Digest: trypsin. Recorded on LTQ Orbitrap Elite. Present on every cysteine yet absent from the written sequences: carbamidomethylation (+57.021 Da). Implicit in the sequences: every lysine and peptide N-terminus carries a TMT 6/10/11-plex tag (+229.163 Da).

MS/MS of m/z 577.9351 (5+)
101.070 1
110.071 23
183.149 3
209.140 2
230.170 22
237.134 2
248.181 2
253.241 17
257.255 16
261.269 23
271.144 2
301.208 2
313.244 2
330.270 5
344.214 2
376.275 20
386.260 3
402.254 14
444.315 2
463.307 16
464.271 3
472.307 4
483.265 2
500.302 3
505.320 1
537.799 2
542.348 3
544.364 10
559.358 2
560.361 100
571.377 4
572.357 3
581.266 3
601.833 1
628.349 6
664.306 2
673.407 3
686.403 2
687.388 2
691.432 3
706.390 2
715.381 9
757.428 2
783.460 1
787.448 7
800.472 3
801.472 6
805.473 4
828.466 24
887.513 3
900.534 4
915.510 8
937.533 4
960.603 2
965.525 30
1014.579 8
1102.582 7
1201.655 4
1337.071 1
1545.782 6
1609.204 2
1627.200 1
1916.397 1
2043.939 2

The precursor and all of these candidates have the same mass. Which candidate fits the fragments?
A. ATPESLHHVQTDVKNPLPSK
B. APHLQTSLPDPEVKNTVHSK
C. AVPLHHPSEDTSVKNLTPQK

Answer A: ATPESLHHVQTDVKNPLPSK. Series b and y, matched ions: 13 for A, 4 for B and 2 for C.

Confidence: 0.99
Peaks accounted for:
560.361  y3
965.525  b7
828.466  b6
110.071  Imm-H
230.170  whole tag
376.275  y1
463.307  y2
402.254  b2
715.381  b5
1102.582  b8
628.349  b4
1545.782  b12
472.307  KN internal
937.533  a7
1201.655  b9
571.377  VKN internal
673.407  TDVK internal
572.357  DVK internal
542.348  y3-H2O
800.472  a6
237.134  HV internal
686.403  DVKN internal
209.140  HV-CO internal
301.208  b1
687.388  a5
483.265  b7++
444.315  KN-CO internal
101.070  Imm-Q